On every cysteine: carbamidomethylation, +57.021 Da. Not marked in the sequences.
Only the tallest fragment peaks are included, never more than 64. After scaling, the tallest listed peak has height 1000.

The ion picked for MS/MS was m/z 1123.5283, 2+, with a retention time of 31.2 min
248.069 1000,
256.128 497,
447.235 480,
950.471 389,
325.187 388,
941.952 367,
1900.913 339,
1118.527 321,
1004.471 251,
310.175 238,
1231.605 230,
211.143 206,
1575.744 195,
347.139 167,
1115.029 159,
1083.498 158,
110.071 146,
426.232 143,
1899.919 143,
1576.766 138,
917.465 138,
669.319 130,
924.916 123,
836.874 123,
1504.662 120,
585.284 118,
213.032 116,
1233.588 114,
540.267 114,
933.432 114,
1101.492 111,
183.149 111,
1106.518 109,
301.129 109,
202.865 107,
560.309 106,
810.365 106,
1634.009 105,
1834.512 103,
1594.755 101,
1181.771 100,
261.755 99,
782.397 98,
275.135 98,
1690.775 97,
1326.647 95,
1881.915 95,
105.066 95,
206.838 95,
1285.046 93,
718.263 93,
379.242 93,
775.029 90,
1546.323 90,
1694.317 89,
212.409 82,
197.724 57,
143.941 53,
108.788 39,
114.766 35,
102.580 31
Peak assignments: 310.175 y2, 447.235 y3, 560.309 y4, 917.465 y7, 1004.471 y8, 1118.527 y9, 1231.605 y10, 1575.744 y13, 1899.919 y16, 950.471 y16++, 248.069 b2, 347.139 b3, 1101.492 y9-NH3, 836.874 y14-NH3++, 1881.915 y16-H2O, 941.952 y16-NH3++, 1115.029 p-NH3++, 183.149 PL-CO internal, 211.143 PL internal, 301.129 HY internal, 325.187 PLN internal, 426.232 PLNT internal, 669.319 PLNTNE internal, 110.071 immonium H
Best match: SCVPLNTNELNSNENIHYK
Confidence in the match: almost certain, 99%
Monoisotopic mass: 2245.0433 Da
Precursor error: -0.6 ppm
Explained intensity: 58%
Cleavages seen: 10 of 18
Order not shown by the fragments: S1-C2, P4-N6, T7-E9, N13-N15, Y18-K19

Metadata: Sample details: run type: standard. Peptide fragmentation: HCD. These are synthetic peptides, not a digest.